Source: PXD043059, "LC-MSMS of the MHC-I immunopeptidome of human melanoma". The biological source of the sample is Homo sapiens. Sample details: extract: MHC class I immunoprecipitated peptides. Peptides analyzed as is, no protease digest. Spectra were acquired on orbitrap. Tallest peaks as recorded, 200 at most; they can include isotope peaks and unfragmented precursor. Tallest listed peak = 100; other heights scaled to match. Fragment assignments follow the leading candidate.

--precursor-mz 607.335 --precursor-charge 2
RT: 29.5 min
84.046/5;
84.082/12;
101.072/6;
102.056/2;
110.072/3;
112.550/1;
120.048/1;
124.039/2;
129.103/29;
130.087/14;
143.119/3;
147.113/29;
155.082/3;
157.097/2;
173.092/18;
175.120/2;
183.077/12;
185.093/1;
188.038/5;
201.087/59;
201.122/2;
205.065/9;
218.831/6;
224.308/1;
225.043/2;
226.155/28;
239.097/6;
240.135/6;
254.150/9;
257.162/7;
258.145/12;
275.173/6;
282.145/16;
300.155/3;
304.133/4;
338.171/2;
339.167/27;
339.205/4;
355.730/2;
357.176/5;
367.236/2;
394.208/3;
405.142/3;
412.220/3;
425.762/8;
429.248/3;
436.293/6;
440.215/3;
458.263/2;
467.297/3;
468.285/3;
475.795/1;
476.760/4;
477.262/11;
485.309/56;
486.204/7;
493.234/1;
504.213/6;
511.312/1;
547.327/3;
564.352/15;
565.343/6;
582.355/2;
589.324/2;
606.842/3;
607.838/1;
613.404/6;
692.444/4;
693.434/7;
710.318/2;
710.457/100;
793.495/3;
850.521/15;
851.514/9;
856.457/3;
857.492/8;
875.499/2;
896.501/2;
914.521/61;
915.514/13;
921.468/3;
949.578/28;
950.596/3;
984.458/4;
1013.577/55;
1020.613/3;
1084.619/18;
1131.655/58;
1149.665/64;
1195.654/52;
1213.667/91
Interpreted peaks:
147.113  y1
275.173  y2
485.309  y4
613.404  y5
710.457  y6
355.730  y6^2
857.492  y7
429.248  y7^2
914.521  y8
1013.577  y9
1084.619  y10
201.087  b2
300.155  b3
357.176  b4
504.213  b5
129.103  y1-H2O
130.087  y1-NH3
257.162  y2-H2O
258.145  y2-NH3
467.297  y4-H2O
468.285  y4-NH3
693.434  y6-NH3
793.495  y7-CH4SO
850.521  y8-CH4SO
949.578  y9-CH4SO
183.077  b2-H2O
282.145  b3-H2O
339.167  b4-H2O
440.215  b5-CH4SO
486.204  b5-H2O
875.499  b9-CH4SO
102.056  a1
173.092  a2
1213.667  precursor
157.097  internal VG
205.065  internal GM[Oxidation]
226.155  internal PK
304.133  internal VGM[Oxidation]
339.205  internal PLQ
436.293  internal PKPL
564.352  internal PKPLQ
84.046  immonium E-H2O
84.082  immonium K-NH3
101.072  immonium Q
Candidate sequences:
- EAVGM[Oxidation]PKPLQK: 0.99
Formula: C53H92N14O16S
Monoisotopic mass: 1212.6536 Da
Intensity explained: 71%
Backbone bonds with an ion: 9 of 10
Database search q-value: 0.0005
Measured neutral mass: 1212.655 Da
Residues whose order the peaks leave open: P8-L9